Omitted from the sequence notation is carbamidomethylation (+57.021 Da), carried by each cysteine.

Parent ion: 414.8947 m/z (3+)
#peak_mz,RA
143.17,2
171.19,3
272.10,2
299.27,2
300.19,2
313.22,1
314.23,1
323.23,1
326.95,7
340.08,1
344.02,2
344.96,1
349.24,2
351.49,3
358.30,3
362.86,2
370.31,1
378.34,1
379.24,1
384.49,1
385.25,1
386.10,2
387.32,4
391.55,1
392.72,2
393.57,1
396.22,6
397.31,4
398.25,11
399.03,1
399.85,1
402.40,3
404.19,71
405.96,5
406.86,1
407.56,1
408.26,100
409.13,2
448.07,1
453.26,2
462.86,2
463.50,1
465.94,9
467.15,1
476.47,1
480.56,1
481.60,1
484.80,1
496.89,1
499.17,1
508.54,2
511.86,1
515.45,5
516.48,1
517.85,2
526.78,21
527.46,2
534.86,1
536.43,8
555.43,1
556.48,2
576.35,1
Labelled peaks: none made
Assignment: no confident match
Precursor neutral mass: 1241.662 Da

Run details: The origin of the sample is Mus musculus. Conditions of this sample: strain: C57BL/6J; material: soleus muscle; treatment: hindlimb unloading. The peptides come from proteins digested with trypsin. Note that the instrument was LTQ Orbitrap Elite. Expect fragment mass errors of up to 0.5 m/z.